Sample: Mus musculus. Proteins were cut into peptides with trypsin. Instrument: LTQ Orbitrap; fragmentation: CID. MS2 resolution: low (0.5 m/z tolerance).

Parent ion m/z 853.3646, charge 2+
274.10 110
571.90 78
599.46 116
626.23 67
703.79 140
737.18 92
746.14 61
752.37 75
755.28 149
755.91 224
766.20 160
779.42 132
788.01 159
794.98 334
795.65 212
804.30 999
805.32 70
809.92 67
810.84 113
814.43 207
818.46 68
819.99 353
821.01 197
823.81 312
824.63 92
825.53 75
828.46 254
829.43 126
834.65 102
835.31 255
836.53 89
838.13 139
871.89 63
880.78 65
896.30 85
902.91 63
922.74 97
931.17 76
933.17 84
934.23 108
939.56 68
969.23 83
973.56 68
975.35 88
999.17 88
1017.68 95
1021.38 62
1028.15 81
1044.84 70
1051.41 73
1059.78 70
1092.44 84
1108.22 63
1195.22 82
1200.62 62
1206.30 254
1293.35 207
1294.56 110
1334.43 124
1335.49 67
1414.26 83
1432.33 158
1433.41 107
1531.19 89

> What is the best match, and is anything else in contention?
ALDLSSWS(+79.97)S(+79.97)PEVVR
Match confidence: probable, 90%
Lower-ranked matches: ALDLSS(+79.97)WSS(+79.97)PEVVR - unlikely, 5%
The fragments leave the site open.

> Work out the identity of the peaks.
y2 at 274.10 | y11++ at 703.79 | y12-H2O++ at 752.37 | b7-H2O at 755.28 | y6 at 766.20 | p-H3PO4++ at 804.30 | y7-H3PO4 at 835.31 | y7 at 933.17 | y8-H3PO4 at 1021.38 | y9-H3PO4 at 1108.22 | y9 at 1206.30 | y10 at 1293.35 | b12-H3PO4 at 1334.43 | b12-H3PO4 iso1 at 1335.49 | b12 at 1432.33 | b12 iso1 at 1433.41

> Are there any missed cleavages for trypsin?
None present.

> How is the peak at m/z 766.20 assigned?
m/z 766.20 is labelled y6, which refers to the last 6 residues (SPEVVR), charge 1+.